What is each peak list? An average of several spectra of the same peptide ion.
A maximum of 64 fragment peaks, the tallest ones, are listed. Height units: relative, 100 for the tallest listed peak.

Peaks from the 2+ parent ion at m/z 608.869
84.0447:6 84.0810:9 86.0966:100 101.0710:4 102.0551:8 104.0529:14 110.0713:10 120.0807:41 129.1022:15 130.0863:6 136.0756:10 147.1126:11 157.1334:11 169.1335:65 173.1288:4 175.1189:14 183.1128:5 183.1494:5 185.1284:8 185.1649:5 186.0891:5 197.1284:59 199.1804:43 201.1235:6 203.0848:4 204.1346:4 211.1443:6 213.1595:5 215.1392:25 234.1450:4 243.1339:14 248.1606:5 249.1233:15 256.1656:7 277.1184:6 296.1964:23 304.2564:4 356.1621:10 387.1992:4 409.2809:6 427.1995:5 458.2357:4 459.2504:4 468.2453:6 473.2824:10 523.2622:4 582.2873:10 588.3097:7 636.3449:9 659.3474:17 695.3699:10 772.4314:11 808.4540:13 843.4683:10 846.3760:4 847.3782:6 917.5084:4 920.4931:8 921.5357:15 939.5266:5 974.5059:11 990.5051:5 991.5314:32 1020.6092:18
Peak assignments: {"147.1126": "y1", "248.1606": "y2", "468.2453": "y4", "582.2873": "y5", "695.3699": "y6", "808.4540": "y7", "921.5357": "y8", "1020.6092": "y9", "197.1284": "b2", "296.1964": "b3", "409.2809": "b4", "129.1022": "y1-18", "130.0863": "y1-17", "169.1335": "a2", "185.1649": "internal-VL-28", "213.1595": "internal-VL", "84.0810": "immonium K-17", "86.0966": "immonium L/I", "136.0756": "immonium Y"}
ID: PVVLLINGYTK (confidence 99%)
Mods: none
Molecular formula: C58H97N13O15
Monoisotopic mass: 1215.7227 Da
Explained intensity: 47%
Species: Escherichia coli
Order not fixed by the main ion series: P1-V2, G8-Y9

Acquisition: Species sampled: Escherichia coli. Ions fragmented via HCD.